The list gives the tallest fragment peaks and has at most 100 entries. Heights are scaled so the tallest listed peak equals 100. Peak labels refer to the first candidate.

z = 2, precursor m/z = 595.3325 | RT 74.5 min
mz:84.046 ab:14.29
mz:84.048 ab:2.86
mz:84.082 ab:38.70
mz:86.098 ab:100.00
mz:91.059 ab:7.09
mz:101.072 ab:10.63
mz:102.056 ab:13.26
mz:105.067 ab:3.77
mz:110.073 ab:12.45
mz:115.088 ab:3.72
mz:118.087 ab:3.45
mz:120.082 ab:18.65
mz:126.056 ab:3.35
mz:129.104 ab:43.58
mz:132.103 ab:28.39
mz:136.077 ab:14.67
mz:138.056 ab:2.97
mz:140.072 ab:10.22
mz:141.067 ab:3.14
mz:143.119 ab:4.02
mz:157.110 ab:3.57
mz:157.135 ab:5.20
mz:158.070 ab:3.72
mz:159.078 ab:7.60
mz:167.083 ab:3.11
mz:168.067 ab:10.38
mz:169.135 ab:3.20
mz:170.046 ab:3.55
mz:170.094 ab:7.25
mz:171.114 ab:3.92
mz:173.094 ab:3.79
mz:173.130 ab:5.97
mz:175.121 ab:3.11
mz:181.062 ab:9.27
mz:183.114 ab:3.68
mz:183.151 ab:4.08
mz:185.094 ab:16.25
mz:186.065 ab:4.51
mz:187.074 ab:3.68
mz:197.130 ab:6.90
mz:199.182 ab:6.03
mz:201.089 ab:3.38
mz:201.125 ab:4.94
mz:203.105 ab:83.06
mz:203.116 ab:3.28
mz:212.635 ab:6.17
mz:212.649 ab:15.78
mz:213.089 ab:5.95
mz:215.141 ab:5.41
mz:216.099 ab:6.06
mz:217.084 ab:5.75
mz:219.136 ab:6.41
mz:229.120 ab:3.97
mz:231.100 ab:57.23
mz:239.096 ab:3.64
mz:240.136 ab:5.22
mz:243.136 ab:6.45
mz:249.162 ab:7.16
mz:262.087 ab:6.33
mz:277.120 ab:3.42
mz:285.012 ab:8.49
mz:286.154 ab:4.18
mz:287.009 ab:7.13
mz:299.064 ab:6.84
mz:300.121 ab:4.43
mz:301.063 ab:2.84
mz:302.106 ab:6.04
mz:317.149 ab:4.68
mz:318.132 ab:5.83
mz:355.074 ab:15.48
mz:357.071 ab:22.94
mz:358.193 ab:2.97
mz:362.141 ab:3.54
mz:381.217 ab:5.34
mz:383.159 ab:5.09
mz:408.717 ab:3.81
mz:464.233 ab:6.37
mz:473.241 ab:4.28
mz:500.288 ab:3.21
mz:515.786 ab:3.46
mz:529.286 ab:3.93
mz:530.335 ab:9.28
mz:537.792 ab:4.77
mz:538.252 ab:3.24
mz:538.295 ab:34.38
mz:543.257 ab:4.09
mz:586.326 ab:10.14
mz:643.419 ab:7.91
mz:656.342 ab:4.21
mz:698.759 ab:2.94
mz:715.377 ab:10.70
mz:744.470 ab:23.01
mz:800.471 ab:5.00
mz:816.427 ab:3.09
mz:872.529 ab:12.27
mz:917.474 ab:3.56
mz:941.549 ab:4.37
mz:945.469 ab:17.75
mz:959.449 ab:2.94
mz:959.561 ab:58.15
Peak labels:
m/z 132.10: y1
m/z 530.34: y4
m/z 643.42: y5
m/z 744.47: y6
m/z 872.53: y7
m/z 959.56: y8
m/z 231.10: b2
m/z 318.13: b3
m/z 816.43: b7
m/z 408.72: b7^2
m/z 945.47: b8
m/z 473.24: b8^2
m/z 941.55: y8-18
m/z 213.09: b2-18
m/z 300.12: b3-18
m/z 464.23: b8-18^2
m/z 203.11: a2
m/z 917.47: a8
m/z 586.33: precursor-18^2
m/z 197.13: int(TL-18)
m/z 215.14: int(TL)
m/z 216.10: int(SQ)
m/z 217.08: int(ES)
m/z 243.14: int(EI)
m/z 286.15: int(RE)
m/z 317.15: int(SQT)
m/z 500.29: int(TLRE)
m/z 84.05: immonium E-18
m/z 86.10: immonium L/I
m/z 101.07: immonium Q
m/z 102.06: immonium E
Matches:
  TESQTLREIL (0.99)
Precursor mass error: +13.0 ppm; Matched intensity: 50%; Bonds covered: 8 of 9; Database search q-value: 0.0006; Precursor neutral mass: 1188.650 Da

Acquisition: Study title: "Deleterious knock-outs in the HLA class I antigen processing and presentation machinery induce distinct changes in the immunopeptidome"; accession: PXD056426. Taxonomy: Homo sapiens. Experimental condition: strain: HAP1; material: cultured cells; extract: HLA class I immunopeptides (W6/32 immunoprecipitation). Was there a digestion step? No, the peptides were measured without protease treatment. Instrument and fragmentation method: Q Exactive HF, HCD.